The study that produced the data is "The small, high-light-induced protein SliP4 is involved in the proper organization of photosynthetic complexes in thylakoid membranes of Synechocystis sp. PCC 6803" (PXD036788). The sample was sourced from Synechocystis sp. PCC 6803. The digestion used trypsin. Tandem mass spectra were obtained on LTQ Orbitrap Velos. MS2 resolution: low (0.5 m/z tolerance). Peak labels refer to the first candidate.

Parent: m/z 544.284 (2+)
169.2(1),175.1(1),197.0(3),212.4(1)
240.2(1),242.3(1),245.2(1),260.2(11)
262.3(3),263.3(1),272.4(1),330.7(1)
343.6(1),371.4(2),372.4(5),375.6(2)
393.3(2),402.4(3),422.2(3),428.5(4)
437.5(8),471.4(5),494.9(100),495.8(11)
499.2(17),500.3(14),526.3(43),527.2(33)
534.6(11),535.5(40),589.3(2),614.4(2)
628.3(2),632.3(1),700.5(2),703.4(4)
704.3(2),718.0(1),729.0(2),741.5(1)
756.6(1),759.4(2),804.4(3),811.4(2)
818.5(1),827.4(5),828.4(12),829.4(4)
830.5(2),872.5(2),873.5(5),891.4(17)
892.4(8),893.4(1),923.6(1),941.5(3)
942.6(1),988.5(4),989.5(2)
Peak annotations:
260.2: y2
703.4: y6
804.4: y7
891.4: y8
988.5: y9
494.9: y9++
197.0: b2
499.2: b5
628.3: b6
828.4: b8
941.5: b9
372.4: y3-NH3
873.5: y8-H2O
437.5: y8-H2O++
811.4: b8-NH3
535.5: precursor-H2O++
704.3: y6 iso1
829.4: b8 iso1
892.4: y8 iso1
942.6: b9 iso1
989.5: y9 iso1
Possible sequences:
1) VPSTNEAEIK: 0.99
Mods: none
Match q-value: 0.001
Protein's organism: Synechocystis sp.